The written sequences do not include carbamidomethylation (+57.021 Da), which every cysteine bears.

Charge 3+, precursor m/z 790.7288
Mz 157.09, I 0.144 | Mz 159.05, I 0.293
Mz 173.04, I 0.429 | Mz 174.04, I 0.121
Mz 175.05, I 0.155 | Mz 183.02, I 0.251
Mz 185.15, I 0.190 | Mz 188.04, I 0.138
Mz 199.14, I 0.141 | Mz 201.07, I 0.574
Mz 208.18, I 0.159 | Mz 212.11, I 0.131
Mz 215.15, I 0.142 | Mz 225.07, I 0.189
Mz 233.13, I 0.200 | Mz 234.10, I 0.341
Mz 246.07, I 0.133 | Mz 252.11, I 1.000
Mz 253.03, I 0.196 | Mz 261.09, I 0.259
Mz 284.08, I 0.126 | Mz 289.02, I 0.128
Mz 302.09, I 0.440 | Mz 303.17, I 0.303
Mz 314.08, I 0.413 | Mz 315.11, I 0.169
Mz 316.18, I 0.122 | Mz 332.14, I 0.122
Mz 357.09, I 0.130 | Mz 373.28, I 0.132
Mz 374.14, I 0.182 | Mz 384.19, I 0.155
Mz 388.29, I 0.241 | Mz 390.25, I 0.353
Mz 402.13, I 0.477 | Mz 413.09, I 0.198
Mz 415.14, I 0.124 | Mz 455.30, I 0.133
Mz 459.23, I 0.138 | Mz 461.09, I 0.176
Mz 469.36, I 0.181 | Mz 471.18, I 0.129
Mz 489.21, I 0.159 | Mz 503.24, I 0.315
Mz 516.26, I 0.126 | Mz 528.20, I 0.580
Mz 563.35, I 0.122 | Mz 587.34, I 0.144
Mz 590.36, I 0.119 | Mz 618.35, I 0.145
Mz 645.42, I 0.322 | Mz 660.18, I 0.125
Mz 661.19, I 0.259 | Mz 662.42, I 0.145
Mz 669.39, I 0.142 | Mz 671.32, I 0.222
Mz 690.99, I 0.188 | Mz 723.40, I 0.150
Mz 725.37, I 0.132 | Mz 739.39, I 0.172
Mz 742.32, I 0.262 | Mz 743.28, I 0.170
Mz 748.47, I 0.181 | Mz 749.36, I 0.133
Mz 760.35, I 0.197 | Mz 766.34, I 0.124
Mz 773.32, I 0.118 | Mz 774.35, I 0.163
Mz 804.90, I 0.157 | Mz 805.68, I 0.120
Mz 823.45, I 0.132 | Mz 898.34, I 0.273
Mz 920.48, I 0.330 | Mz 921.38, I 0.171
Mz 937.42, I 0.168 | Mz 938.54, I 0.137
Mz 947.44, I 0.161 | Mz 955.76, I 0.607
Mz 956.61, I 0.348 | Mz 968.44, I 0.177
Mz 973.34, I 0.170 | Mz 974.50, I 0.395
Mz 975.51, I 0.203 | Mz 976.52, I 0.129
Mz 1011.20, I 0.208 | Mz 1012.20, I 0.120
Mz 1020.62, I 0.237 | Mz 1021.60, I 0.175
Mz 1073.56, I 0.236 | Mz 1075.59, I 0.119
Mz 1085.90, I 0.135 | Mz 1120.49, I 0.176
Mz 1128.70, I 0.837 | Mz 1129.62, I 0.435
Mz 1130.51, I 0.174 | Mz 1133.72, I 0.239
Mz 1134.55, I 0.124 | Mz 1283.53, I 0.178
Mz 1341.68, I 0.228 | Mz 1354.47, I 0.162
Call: EAMEDGEIDGNK(+8.01)VTLDWAK(+8.01)PK(+8.01)
Match probability: 99%
Could also be: -
Modifications: a heavy SILAC label on K12, a heavy SILAC label on K19 and a heavy SILAC label on K21
Elemental formula: C83[13C]18H160N20[15N]6O36S
Precursor mass error: +0.4 ppm
Observed mass: 2369.165 Da
Residues whose order the peaks leave open: E1-A2, D5-E7, G10-K12, T14-L15, P20-K21
Marked peaks: imm(W) 159.05, a2+ 173.04, b2-H2O+ 183.02, b2+ 201.07, y2-H2O+ 234.10, y2+ 252.11, b3-H2O+ 314.08, b3+ 332.14, y3+ 388.29, y4+ 459.23, b4+ or y12+++ 461.09, y5+ 645.42, y12++ 690.99, y13++ 748.47, y6+ 760.35, y14++ 804.90, y17++ 955.76, y8+ 974.50, y8+ isotope 975.51, y9+ 1073.56

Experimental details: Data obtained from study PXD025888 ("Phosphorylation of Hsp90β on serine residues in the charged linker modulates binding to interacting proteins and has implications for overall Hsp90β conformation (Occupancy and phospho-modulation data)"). The sample was prepared from Homo sapiens. Recorded on Orbitrap Fusion. Fragment m/z values are accurate only to about 0.5.